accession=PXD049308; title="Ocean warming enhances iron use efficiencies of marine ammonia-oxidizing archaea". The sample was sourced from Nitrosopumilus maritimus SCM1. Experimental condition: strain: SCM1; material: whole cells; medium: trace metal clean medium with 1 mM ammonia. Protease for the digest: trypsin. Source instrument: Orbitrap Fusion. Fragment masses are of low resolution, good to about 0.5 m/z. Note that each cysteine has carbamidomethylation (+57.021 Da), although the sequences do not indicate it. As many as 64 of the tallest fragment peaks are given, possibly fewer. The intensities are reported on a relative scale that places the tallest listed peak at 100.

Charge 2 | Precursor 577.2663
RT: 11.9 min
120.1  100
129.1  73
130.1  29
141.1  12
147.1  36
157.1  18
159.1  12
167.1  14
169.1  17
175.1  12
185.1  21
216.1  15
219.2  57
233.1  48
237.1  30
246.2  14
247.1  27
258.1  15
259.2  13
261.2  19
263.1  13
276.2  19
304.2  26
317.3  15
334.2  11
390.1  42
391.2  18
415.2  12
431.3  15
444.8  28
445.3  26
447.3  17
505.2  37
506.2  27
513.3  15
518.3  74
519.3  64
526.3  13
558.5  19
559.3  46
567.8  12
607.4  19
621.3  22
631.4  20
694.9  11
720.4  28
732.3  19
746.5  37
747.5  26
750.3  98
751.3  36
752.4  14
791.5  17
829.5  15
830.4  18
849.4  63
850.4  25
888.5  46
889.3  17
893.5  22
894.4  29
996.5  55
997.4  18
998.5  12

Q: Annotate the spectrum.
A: 129.1 (y1-H2O) | 147.1 (y1) | 233.1 (a2) | 246.2 (y2) | 261.2 (b2) | 317.3 (y3) | 390.1 (b3-H2O) | 431.3 (y4) | 447.3 (y8²⁺) | 505.2 (b4-H2O) | 518.3 (y5) | 631.4 (y6) | 746.5 (y7) | 893.5 (y8)

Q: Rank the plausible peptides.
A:
* EMM(+15.99)DISNAVK (confidence 99%)

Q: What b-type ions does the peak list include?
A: b2.